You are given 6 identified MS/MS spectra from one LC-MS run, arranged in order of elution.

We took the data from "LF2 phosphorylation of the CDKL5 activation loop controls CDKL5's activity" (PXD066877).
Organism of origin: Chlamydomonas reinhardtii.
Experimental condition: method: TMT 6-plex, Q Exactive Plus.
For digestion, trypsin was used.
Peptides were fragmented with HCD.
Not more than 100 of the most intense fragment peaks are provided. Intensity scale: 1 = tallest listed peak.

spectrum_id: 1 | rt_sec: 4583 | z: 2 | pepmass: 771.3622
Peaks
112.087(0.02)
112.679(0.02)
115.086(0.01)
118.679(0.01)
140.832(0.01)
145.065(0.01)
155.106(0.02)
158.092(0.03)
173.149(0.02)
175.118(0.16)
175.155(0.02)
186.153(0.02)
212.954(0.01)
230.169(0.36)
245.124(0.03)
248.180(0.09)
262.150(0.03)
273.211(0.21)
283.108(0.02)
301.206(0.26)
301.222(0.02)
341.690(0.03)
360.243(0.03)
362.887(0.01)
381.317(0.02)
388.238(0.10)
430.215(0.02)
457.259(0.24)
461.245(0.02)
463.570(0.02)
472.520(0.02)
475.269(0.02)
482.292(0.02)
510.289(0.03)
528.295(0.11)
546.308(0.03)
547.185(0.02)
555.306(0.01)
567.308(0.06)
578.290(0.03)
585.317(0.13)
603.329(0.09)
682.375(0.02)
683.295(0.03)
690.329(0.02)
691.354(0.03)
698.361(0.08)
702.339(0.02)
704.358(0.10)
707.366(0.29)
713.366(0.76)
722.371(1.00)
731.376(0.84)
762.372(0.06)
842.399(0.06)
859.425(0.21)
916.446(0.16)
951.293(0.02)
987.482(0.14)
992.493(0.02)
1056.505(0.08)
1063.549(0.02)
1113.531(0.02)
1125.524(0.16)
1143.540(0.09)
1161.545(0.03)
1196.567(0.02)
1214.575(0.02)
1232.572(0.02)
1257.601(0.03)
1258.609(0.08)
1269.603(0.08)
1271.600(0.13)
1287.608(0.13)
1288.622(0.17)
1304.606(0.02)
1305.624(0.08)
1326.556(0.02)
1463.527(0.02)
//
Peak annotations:
722.371 parent-H3PO4++
230.169 cleaved tag
301.206 b1
457.259 b3-H3PO4
859.425 y9
273.211 a1
175.118 y1
916.446 y10
987.482 y11
585.317 b5-H3PO4
528.295 b4-H3PO4
388.238 b2
1143.540 y13-H3PO4
1056.505 y12-H3PO4
762.372 y8
842.399 y9-NH3
683.295 b5
245.124 y2-NH3
578.290 y6
158.092 y1-NH3
262.150 y2
360.243 a2
430.215 y9++
682.375 b6-H3PO4
112.087 Imm-R-NH3
Candidates, best first:
* [TMT6plex]-ASS[Phospho]AGPPSGSATSR (prob. 0.99)
Mods: a TMT 6/10/11-plex tag on the N-terminus and phosphorylation on S3 | Chemical formula: C56[13C]4H102N18[15N]O26P | Bonds covered: 9 of 13 | Order taken from the database: P7-S8, G9-T12

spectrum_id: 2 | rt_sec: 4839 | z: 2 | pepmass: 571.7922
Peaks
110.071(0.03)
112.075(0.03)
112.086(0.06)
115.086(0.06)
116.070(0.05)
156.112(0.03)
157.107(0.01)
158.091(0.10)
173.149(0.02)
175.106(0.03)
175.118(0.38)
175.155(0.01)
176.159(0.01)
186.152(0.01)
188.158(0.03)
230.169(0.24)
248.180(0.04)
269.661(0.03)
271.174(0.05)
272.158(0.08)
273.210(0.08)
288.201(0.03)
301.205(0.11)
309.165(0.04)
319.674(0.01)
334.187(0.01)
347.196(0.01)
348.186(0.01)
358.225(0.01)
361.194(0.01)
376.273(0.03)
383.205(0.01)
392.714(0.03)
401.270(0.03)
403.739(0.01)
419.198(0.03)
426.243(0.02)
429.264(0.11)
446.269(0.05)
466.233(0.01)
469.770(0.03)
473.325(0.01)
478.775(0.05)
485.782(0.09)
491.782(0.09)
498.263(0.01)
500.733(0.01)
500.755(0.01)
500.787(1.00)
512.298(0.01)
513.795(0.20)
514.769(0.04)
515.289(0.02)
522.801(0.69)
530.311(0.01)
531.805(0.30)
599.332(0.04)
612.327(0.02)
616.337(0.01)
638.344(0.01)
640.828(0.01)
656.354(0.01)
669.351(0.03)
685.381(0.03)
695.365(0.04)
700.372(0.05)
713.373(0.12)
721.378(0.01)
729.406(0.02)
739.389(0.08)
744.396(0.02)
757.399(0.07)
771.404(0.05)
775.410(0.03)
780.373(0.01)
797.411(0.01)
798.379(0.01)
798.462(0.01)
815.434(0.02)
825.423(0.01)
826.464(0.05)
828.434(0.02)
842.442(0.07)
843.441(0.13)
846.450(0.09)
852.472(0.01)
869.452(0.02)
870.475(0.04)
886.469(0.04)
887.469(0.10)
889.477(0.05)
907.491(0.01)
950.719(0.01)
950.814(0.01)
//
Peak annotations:
522.801 parent-H3PO4++
175.118 y1
230.169 cleaved tag
429.264 b2
301.205 b1
158.091 y1-NH3
273.210 a1
272.158 GTL internal
757.399 b6-H3PO4
112.086 Imm-R-NH3
446.269 y4
271.174 y2-NH3
599.332 b4-H3PO4
870.475 b7-H3PO4
288.201 y2
401.270 a2
515.289 y5-H3PO4
744.396 y7-H3PO4
656.354 b5-H3PO4
157.107 y1-H2O
512.298 b3-H2O
616.337 y6-H3PO4
530.311 b3
Candidates, best first:
* [TMT6plex]-AQTS[Phospho]GTLR (prob. 0.95)
Mods: a TMT 6/10/11-plex tag on the N-terminus and phosphorylation on S4 | Chemical formula: C41[13C]4H81N13[15N]O18P | Bonds covered: 6 of 7 | Order taken from the database: G5-T6

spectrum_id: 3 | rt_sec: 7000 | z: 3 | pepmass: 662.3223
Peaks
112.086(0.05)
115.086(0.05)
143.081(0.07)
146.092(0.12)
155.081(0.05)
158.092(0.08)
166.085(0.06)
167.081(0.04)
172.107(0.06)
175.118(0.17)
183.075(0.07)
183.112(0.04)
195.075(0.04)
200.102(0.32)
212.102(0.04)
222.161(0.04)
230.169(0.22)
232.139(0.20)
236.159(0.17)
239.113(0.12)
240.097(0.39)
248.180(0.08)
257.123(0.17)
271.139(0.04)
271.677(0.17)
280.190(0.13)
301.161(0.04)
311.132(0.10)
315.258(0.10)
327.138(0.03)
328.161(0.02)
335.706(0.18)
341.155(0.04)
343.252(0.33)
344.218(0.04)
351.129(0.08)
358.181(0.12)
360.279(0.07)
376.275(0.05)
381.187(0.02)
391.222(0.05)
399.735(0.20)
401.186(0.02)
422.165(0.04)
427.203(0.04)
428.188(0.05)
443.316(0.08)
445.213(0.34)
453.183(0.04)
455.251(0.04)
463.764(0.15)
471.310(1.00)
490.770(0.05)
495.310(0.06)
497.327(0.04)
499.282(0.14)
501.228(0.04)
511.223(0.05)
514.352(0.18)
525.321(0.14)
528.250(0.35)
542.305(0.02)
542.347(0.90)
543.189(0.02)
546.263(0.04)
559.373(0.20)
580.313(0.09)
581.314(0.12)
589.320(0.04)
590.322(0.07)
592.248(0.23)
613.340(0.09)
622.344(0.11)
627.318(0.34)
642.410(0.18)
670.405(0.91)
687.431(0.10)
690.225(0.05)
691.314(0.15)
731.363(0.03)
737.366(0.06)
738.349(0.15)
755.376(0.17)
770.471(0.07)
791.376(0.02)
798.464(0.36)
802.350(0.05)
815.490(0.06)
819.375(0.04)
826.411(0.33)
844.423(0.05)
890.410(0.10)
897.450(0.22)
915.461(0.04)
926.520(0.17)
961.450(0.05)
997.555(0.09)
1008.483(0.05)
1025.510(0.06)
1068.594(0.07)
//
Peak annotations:
471.310 b2
670.405 b4
542.347 b3
798.464 b5
445.213 y5-H3PO4
343.252 b1
200.102 QA internal
592.248 y6-H3PO4
230.169 cleaved tag
232.139 y2
514.352 a3
642.410 a4
175.118 y1
257.123 QQ internal
926.520 b6
691.314 y7-H3PO4
525.321 b3-NH3
358.181 y4-H3PO4
890.410 y9-H3PO4
315.258 a1
997.555 b7
158.092 y1-NH3
443.316 a2
1068.594 b8
770.471 a5
143.081 AA internal
172.107 QA-CO internal
961.450 y10-H3PO4
690.225 y6
112.086 Imm-R-NH3
115.086 AA-CO internal
271.139 QAA internal
819.375 y8-H3PO4
301.161 y3-H3PO4
543.189 y5
328.161 QAQ internal
Candidates, best first:
* [TMT6plex]-LQAQQQAAQVM[Oxidation]SGS[Phospho]GR (prob. 0.95)
Mods: a TMT 6/10/11-plex tag on the N-terminus, oxidation on M11 and phosphorylation on S14 | Chemical formula: C74[13C]4H135N25[15N]O30PS | Bonds covered: 12 of 15 | Order taken from the database: Q9-V10, S12-S14

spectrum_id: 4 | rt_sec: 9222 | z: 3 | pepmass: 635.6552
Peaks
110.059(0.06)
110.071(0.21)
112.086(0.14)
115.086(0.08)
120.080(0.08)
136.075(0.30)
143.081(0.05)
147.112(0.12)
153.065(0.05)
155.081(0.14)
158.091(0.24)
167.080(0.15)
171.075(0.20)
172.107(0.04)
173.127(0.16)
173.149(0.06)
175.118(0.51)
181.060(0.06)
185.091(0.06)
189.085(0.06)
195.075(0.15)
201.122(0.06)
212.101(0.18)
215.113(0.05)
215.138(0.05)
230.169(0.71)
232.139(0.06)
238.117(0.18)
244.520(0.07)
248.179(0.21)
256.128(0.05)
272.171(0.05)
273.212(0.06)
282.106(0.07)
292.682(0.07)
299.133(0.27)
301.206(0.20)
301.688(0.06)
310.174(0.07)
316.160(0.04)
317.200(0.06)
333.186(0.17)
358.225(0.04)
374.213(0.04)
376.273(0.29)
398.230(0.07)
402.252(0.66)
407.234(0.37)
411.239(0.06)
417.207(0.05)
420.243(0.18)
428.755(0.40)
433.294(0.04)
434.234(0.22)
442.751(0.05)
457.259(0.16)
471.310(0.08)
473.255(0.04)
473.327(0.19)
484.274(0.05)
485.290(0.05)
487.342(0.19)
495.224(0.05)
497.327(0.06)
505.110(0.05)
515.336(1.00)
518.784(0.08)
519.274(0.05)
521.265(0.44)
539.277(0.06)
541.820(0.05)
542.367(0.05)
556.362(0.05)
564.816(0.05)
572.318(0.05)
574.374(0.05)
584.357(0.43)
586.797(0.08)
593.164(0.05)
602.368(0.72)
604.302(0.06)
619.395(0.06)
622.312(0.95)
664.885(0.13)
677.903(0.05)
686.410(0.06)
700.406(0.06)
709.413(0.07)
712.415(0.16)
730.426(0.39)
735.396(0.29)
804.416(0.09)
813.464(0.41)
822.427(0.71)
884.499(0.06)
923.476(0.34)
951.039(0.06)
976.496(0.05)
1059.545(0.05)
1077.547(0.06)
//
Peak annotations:
515.336 b3
622.312 y6
602.368 b4
230.169 cleaved tag
822.427 y8
402.252 b2
175.118 y1
521.265 y5
584.357 b4-H2O
813.464 b6-H3PO4
730.426 b5
923.476 y9
735.396 y7
158.091 y1-NH3
434.234 y4
301.206 b1
171.075 TS-H2O internal
487.342 a3
333.186 y3
173.127 LS-CO internal
712.415 b5-H2O
112.086 Imm-R-NH3
804.416 y8-H2O
884.499 b7-H3PO4
1077.547 y11-H3PO4
539.277 y11-H3PO4++
232.139 y2
201.122 LS internal
497.327 b3-H2O
273.212 a1
189.085 TS internal
604.302 y6-H2O
574.374 a4
215.113 y2-NH3
215.138 TL internal
976.496 y10-H2O
417.207 y4-NH3
316.160 y3-NH3
Candidates, best first:
* [TMT6plex]-ATLSQT[Phospho]ATSLTSTTGR (prob. 0.99)
Mods: a TMT 6/10/11-plex tag on the N-terminus and phosphorylation on T6 | Chemical formula: C72[13C]4H135N21[15N]O32P | Bonds covered: 14 of 15 | Order taken from the database: T6-A7

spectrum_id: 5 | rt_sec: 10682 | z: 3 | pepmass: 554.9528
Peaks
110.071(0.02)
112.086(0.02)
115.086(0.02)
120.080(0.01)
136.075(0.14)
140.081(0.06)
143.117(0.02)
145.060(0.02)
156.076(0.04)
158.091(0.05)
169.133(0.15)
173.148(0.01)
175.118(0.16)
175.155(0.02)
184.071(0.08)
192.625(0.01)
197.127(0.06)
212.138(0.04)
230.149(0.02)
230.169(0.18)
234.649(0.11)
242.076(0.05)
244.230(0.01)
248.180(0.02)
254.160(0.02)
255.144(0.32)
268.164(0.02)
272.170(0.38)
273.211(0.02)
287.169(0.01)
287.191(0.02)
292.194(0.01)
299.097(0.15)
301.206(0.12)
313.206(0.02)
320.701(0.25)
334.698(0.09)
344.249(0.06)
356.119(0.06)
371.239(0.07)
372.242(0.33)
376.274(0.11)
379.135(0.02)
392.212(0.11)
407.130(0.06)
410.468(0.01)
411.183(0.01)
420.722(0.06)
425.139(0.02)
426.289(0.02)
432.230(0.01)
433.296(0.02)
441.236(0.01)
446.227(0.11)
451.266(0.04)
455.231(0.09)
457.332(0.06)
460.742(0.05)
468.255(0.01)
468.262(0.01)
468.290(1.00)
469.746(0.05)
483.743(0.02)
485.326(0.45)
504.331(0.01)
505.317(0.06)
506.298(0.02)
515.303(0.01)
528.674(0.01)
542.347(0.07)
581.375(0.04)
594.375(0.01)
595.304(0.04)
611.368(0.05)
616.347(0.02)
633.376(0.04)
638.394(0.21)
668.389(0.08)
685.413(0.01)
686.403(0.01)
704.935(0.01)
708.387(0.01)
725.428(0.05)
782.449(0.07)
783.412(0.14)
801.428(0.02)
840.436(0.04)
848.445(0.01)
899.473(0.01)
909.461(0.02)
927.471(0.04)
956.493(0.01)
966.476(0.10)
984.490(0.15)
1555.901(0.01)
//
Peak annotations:
468.290 y4
485.326 b3
272.170 y2
372.242 b2
255.144 y2-NH3
638.394 y6
230.169 cleaved tag
175.118 y1
984.490 b10-H3PO4
169.133 PV-CO internal
783.412 b7-H3PO4
301.206 b1
234.649 y4++
668.389 b6-H3PO4
542.347 b4
782.449 y8
371.239 y3
344.249 a2
197.127 PV internal
457.332 a3
611.368 b5-H3PO4
158.091 y1-NH3
725.428 y7
581.375 y5
840.436 b8-H3PO4
451.266 y4-NH3
927.471 b9-H3PO4
254.160 y2-H2O
268.164 GLP internal
273.211 a1
145.060 GS internal
112.086 Imm-R-NH3
Candidates, best first:
* [TMT6plex]-AALGS[Phospho]GDGSGLPVPR (prob. 0.99)
Mods: a TMT 6/10/11-plex tag on the N-terminus and phosphorylation on S5 | Chemical formula: C65[13C]4H117N19[15N]O25P | Bonds covered: 12 of 14 | Order taken from the database: S5-D7

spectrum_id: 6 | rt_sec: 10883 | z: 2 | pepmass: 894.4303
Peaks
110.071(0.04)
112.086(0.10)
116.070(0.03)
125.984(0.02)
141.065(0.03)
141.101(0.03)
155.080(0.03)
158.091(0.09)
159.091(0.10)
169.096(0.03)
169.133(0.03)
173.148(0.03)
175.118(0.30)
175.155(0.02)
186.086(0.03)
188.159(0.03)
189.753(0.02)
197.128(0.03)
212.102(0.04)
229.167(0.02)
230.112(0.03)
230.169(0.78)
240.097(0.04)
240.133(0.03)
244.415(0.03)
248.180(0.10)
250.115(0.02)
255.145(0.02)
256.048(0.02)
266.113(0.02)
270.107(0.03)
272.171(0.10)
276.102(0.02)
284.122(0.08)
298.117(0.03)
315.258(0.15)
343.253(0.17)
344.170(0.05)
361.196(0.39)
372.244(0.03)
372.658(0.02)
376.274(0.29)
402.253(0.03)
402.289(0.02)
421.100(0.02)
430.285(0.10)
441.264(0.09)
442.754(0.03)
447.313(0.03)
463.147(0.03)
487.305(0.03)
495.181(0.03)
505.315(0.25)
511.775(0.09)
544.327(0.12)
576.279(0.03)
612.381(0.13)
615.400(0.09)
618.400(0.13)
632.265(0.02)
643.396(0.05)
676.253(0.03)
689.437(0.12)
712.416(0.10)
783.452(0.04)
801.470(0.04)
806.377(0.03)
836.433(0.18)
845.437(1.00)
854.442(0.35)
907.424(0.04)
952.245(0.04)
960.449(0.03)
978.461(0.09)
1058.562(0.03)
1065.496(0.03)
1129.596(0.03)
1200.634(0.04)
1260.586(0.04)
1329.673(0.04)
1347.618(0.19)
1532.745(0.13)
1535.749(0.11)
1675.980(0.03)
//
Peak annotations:
845.437 parent-H3PO4++
230.169 cleaved tag
361.196 y2
175.118 y1
1347.618 y13-H3PO4
343.253 b1
315.258 a1
544.327 b3
159.091 Imm-W
112.086 Imm-R-NH3
712.416 b5-H3PO4
430.285 b2
978.461 y9
158.091 y1-NH3
615.400 a4
643.396 b4
344.170 y2-NH3
907.424 y8
1329.673 b12-H3PO4
1200.634 b11-H3PO4
212.102 SAA-H2O internal
1260.586 y12-H3PO4
783.452 b6-H3PO4
960.449 y9-H2O
1129.596 b10-H3PO4
1058.562 b9-H3PO4
806.377 y7
230.112 SAA internal
402.289 a2
Candidates, best first:
* [TMT6plex]-LSNVS[Phospho]ATSSAAEWR (prob. 0.99)
Mods: a TMT 6/10/11-plex tag on the N-terminus and phosphorylation on S5 | Chemical formula: C70[13C]4H120N20[15N]O28P | Bonds covered: 9 of 13 | Order taken from the database: S8-E12